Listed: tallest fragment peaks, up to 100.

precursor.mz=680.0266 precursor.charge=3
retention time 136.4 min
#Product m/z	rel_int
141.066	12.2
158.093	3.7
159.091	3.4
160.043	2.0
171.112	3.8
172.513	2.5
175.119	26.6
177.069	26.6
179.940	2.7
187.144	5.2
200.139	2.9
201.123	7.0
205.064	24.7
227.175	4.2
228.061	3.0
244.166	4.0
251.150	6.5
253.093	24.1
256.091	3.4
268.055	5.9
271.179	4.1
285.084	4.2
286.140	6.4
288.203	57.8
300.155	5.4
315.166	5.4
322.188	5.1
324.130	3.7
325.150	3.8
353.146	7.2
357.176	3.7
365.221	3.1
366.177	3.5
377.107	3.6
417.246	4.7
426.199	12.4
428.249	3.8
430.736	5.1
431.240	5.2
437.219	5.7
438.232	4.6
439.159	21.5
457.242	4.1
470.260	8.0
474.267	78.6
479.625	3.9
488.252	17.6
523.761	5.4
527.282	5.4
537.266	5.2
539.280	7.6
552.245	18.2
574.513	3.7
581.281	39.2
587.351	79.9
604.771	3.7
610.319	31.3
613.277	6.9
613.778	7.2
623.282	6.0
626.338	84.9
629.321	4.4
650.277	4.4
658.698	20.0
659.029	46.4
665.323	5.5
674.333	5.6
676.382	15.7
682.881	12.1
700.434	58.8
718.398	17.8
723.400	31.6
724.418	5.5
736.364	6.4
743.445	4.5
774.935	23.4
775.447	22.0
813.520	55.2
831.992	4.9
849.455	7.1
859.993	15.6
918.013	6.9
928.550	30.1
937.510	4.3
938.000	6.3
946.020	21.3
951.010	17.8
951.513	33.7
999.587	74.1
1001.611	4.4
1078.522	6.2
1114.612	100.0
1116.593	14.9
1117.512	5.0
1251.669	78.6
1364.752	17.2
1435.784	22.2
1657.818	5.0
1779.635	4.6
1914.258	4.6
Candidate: M[Oxidation]GN[Deamidated]GLLAIHDADILLGELR - 99%
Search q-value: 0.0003; Protein: Xaa-Pro aminopeptidase (B9G79_17310, A0A1Z3NCK7); Species: Bdellovibrio bacteriovorus; Stretches of unproven order: G4-L5
Peak identities: 175.119 = y1, 288.203 = y2, 417.246 = y3, 474.267 = y4, 587.351 = y5, 700.434 = y6, 813.520 = y7, 928.550 = y8, 999.587 = y9, 1114.612 = y10, 1251.669 = y11, 626.338 = y11^2, 1364.752 = y12, 682.881 = y12^2, 1435.784 = y13, 718.398 = y13^2, 774.935 = y14^2, 859.993 = y16^2, 946.020 = y18^2, 205.064 = b2, 613.277 = b12^2, 158.093 = y1-NH3, 271.179 = y2-NH3, 457.242 = y4-NH3, 937.510 = y18-NH3^2, 141.066 = b2-CH4SO, 256.091 = b3-CH4SO, 426.199 = b5-CH4SO, 539.280 = b6-CH4SO, 610.319 = b7-CH4SO, 723.400 = b8-CH4SO, 604.771 = b12-NH3^2, 177.069 = a2, 658.698 = parent-CH4SO^3, 171.112 = internal GL, 227.175 = internal LL, 251.150 = internal IH, 253.093 = internal HD, 286.140 = internal N[Deamidated]GL, 300.155 = internal ADI, 322.188 = internal AIH, 324.130 = internal HDA, 366.177 = internal IHD, 439.159 = internal HDAD, 613.778 = b12^2 iso1, 659.029 = parent-CH4SO^3 iso1

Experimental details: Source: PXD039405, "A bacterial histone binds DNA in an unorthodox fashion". The peptides result from digestion with trypsin. Acquired with HCD fragmentation.